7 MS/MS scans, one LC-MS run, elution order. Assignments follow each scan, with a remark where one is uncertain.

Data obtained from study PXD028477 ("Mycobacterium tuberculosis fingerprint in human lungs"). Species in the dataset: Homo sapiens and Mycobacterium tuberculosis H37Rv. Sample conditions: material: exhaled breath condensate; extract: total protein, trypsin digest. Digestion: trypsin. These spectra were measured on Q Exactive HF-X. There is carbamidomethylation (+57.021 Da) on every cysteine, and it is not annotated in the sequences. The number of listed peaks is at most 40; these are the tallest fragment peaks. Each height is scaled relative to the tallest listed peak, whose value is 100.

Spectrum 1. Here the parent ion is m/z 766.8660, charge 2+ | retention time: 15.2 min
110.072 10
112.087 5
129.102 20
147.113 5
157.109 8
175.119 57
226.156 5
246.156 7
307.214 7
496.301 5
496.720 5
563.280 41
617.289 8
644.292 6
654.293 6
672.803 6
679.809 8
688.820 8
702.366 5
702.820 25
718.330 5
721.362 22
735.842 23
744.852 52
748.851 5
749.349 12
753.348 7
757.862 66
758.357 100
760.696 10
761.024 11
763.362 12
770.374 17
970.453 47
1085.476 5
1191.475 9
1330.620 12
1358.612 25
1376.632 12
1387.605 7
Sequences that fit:
1. KPVTDAENCHLAR plus a sodium ion in place of a proton (+21.982 Da), site not determined, fairly high
Observed mass: 1531.717 Da
What each peak is: precursor-NH3++ 758.357, precursor-H2O++ 757.862, y(1)+ 175.119, y(8)+ 970.453, b(5)+ 563.280, b(12)+ 1358.612, y(12)++ 702.820, y(6)+ 770.374, b(7)+ 763.362, a(12)+ 1330.620, imm(H) 110.072, y(10)-NH3+ 1191.475, b(6)-NH3+ 617.289, b(12)++ 679.809, y(1)-H2O+ 157.109, y(2)+ 246.156, y(6)-NH3+ 753.348, y(12)-NH3+ 1387.605, b(3)-H2O+ 307.214, b(11)++ 644.292, y(11)++ 654.293, y(4)+ 496.301, imm(R-NH3) 112.087, b(2)+ 226.156

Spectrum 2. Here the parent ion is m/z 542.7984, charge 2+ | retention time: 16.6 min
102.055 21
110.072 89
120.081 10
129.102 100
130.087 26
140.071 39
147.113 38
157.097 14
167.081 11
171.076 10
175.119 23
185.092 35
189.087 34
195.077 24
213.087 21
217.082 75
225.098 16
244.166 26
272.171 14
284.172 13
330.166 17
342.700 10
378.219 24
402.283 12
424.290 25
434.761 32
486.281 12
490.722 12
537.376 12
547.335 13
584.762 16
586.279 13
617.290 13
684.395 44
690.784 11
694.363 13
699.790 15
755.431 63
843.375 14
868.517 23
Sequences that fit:
1. KVYFAGFPR, low
Observed mass: 1083.582 Da
What each peak is: y(1)+ 175.119, y(2)+ 272.171, y(6)+ 694.363, imm(F) 120.081

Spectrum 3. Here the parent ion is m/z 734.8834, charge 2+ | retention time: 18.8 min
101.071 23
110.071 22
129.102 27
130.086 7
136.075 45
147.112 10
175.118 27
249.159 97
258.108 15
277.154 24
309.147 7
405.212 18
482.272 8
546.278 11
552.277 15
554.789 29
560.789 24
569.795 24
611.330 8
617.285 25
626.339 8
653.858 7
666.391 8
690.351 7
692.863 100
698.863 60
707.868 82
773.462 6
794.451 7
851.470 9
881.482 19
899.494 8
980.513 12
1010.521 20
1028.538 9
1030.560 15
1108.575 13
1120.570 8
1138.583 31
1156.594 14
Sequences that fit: not identified
Observed mass: 1467.752 Da

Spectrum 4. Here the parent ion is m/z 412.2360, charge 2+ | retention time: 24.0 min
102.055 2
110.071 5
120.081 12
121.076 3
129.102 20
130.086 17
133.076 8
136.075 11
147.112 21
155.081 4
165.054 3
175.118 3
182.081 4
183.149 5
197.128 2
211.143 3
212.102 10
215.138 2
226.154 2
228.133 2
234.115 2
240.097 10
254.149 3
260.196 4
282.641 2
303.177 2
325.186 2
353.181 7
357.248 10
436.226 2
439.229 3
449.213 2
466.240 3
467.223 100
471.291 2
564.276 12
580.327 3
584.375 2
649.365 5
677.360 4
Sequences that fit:
1. QE(-h2o)LNPLK, fairly high
Modifications: dehydration on E2
Chemical formula: C37H62N10O11
Calculated monoisotopic mass: 822.4600 Da
Precursor error: -3.0 ppm
Observed mass: 822.457 Da
Residues whose order the peaks leave open: Q1-E2
What each peak is: b(4)+ 467.223, y(1)+ 147.112, y(1)-H2O+ 129.102, y(1)-NH3+ 130.086, b(5)+ 564.276, b(2)+ 240.097, a(2)+ 212.102, y(3)+ 357.248, b(3)+ 353.181, internal-PL-CO 183.149, a(6)+ 649.365, b(6)+ 677.360, y(2)+ 260.196, a(4)+ 439.229, internal-PL 211.143, a(3)+ 325.186, internal-LN 228.133, y(5)+ 584.375, b(4)-H2O+ 449.213, y(4)+ 471.291

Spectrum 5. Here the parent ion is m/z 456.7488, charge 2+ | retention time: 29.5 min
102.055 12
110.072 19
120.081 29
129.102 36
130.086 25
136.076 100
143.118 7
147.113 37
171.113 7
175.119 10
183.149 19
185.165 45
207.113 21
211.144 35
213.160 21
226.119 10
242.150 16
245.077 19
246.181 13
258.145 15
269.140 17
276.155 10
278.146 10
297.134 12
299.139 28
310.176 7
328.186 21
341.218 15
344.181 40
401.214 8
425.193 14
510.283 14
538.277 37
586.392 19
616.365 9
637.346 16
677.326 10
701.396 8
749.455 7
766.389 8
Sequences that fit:
1. PQKPWEK, very low
Observed mass: 911.483 Da
What each peak is: y(1)+ 147.113, y(1)-H2O+ 129.102, y(1)-NH3+ 130.086, b(5)+ 637.346, y(2)-H2O+ 258.145, imm(E) 102.055, b(2)+ 226.119, y(2)+ 276.155, b(6)+ 766.389

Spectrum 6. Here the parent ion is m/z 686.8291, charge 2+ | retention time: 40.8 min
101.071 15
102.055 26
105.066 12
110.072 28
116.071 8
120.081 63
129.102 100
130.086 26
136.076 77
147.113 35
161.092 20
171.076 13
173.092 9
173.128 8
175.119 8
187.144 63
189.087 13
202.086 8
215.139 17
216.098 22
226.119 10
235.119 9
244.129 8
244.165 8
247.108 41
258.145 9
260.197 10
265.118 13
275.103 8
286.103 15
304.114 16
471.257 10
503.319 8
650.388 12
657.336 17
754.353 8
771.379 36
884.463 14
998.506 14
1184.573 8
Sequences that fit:
1. TSDANINWNN(-nh3)LK, very low
2. TSDANINWN(-nh3)NLK, very low
The fragments leave the site open.
Observed mass: 1371.644 Da
What each peak is for the first candidate: y(1)-H2O+ 129.102, y(6)+ 771.379, y(1)+ 147.113, y(1)-NH3+ 130.086, a(2)+ 161.092, y(5)+ 657.336, b(3)+ 304.114, b(3)-H2O+ 286.103, y(8)+ 998.506, y(7)+ 884.463, b(2)+ 189.087, b(2)-H2O+ 171.076, y(2)+ 260.197, y(4)+ 471.257, y(6)-NH3+ 754.353, y(10)+ 1184.573

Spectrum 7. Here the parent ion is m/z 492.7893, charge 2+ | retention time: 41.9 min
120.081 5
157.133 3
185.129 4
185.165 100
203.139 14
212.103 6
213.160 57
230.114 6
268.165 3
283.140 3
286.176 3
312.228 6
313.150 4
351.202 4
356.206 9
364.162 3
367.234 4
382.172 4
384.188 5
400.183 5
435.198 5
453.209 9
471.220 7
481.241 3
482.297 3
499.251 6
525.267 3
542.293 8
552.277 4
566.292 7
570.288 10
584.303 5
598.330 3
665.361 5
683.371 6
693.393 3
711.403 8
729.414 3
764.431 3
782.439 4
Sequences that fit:
1. LVVST(-h2o)QTALA, very low
2. LVVSTQT(-h2o)ALA, very low
3. LVVS(-h2o)TQTALA, very low
The fragments leave the site open.
Observed mass: 983.564 Da
What each peak is for the first candidate: a(2)+ 185.165, b(2)+ 213.160, y(2)+ 203.139, b(7)+ 711.403, internal-QT 230.114, internal-T(-h2o)Q 212.103, b(3)+ 312.228, internal-ST(-h2o)QT 400.183, internal-T(-h2o)QTA 384.188, b(8)+ 782.439, internal-T(-h2o)QT 313.150, y(2)-H2O+ 185.129, b(7)-H2O+ 693.393, internal-VVS 286.176, internal-VVS-H2O 268.165, b(8)-H2O+ 764.431, b(5)+ 482.297